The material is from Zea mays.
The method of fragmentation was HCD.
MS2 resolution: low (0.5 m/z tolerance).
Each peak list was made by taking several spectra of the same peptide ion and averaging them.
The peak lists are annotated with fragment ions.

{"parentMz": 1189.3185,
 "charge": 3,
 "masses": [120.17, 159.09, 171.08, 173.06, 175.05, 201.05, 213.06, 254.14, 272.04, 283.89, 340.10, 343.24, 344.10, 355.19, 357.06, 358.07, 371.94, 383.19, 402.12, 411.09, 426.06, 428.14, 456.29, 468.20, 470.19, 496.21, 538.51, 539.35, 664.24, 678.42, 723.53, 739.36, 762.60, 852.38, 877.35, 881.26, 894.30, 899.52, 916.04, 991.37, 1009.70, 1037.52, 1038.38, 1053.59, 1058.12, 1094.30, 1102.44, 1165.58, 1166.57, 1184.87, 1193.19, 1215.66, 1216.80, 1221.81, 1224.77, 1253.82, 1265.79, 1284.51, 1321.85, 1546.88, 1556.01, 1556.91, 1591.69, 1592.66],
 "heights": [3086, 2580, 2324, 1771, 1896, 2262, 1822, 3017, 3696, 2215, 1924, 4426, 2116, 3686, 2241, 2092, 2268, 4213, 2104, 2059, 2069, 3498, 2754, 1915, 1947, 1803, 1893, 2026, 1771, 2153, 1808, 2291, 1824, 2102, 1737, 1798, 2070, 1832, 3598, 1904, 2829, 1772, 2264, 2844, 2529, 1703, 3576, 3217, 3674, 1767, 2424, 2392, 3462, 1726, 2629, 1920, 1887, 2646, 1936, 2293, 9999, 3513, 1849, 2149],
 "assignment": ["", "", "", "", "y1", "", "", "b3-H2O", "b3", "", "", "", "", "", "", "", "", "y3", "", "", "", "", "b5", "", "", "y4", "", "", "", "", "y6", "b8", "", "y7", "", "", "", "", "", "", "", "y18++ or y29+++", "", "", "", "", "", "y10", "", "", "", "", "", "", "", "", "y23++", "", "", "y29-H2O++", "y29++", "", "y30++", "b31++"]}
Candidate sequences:
* LTGLAPADAILVASSILHMLNLAN(+0.98)LAEEVQIAHR (0.60)
* LTGLAPADAILVASSILHMLN(+0.98)LANLAEEVQIAHR (0.25)
The doubt is over which residue is modified.
Protein: Phosphoenolpyruvate carboxylase 1 (PEP1, P04711) | Protein's organism: Zea mays